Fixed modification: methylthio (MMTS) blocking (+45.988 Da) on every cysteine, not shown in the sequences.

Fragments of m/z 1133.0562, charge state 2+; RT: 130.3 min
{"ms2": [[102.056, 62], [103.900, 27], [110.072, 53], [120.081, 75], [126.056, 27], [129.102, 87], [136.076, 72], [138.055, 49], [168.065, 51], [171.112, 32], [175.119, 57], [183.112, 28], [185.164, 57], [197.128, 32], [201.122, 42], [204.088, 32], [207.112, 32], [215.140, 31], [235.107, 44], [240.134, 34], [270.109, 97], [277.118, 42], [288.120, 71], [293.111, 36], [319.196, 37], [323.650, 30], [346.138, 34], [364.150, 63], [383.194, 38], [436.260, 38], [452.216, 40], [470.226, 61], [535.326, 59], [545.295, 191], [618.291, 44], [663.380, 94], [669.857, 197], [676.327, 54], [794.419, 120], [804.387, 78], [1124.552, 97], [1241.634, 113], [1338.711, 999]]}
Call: EASLSFEYPPIQVQMPETAK [90%]
Molecular formula: C102H157N23O33S | Mass error: -2.5 ppm | Cleavages seen: 7 of 19 | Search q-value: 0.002 | Neutral mass: 2264.098 Da | Residues whose order the peaks leave open: E1-S3, L4-Y8, P10-V13, P16-E17, T18-K20
Interpreted peaks:
319.196: y3
545.295: y5
676.327: y6
804.387: y7
1241.634: y11
1338.711: y12
669.857: y12²⁺
288.120: b3
129.102: y1-H2O
201.122: y2-NH3
270.109: b3-H2O
383.194: b4-H2O
470.226: b5-H2O
102.056: a1
1124.552: precursor-NH3²⁺
207.112: int(SF-CO)
235.107: int(SF)
277.118: int(FE)
293.111: int(EY)
346.138: int(SFE-H2O)
364.150: int(SFE)
535.326: int(PPIQV)
663.380: int(PPIQVQ)
120.081: imm. F
136.076: imm. Y

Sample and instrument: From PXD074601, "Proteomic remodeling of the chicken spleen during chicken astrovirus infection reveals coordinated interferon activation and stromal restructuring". The specimen is from Gallus gallus. Spleen homogenized in SDS buffer, FASP digestion with trypsin/LysC after TCEP reduction and MMTS alkylation; nanoAcquity UPLC RP-18 160 min gradient, Q Exactive, data-dependent top-12 MS/MS, label-free quantification. Recorded for this sample: strain: specific-pathogen-free White Leghorn; material: spleen; time: 4 days post-infection. The digestion used trypsin. Which instrument? Q Exactive.